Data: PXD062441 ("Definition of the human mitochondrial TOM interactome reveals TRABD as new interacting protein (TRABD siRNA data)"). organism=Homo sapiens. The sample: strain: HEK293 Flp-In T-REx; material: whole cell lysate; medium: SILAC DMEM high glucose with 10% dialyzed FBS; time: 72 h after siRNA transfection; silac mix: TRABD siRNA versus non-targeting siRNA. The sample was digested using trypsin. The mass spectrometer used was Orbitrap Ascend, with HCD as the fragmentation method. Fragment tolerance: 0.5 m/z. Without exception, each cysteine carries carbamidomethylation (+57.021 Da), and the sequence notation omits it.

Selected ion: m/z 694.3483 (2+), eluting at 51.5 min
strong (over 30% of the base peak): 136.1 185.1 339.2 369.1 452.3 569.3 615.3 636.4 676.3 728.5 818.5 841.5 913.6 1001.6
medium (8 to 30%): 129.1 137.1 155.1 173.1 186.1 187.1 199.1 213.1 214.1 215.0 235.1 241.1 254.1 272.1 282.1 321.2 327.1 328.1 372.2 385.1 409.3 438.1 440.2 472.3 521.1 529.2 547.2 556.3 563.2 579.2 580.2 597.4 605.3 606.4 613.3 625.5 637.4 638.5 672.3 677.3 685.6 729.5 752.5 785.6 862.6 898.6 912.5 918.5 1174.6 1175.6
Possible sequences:
* EEQCILYLGPR[+10.0083] [99%]
Theoretical neutral mass: 1386.6841 Da
Precursor error: -1.5 ppm
Intensity explained: 40%
Bonds covered: 8 of 10
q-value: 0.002
Protein match: Peptidyl-prolyl cis-trans isomerase FKBP5 (FKBP5, Q13451)
Location: 212-222
Species: Homo sapiens
Precursor neutral mass: 1386.682 Da
Interpreted peaks: 728.5: y_6; 615.3: y_5; 185.1: y_1; 1001.6: y_8; 841.5: y_7; 452.3: y_4; 339.2: y_3; 369.1: b_3-H2O; 136.1: Imm-Y; 1175.6: a_10; 529.2: b_4-H2O; 282.1: y_2; 918.5: b_7-H2O; 685.6: p-H2O++; 241.1: b_2-H2O; 321.2: y_3-H2O; 729.5: y_6 isotope; 547.2: b_4